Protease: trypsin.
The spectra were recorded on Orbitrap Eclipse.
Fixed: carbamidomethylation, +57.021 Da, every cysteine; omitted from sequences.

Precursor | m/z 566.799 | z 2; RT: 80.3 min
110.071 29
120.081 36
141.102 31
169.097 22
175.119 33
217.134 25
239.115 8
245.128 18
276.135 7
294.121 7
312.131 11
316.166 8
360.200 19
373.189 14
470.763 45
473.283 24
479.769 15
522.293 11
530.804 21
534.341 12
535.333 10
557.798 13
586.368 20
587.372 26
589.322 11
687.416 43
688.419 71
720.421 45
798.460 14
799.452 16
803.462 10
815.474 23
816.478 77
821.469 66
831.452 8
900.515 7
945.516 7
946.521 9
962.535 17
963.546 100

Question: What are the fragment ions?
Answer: 821.469 -> y6, 470.763 -> y7-H2O++, 720.421 -> y5, 120.081 -> Imm-F, 175.119 -> y1, 110.071 -> Imm-H, 479.769 -> y7++, 557.798 -> precursor-H2O++, 534.341 -> y4, 312.131 -> b3, 803.462 -> y6-H2O, 294.121 -> b3-H2O

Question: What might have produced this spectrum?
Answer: SSHTWFVLR, secure
Likely co-fragmented peptide: APFQTLLANR/2 at m/z 565.82, with 169.097 -> b2, 316.166 -> b3, 360.200 -> y3, 473.283 -> y4, 586.368 -> y5, 687.416 -> y6, 815.474 -> y7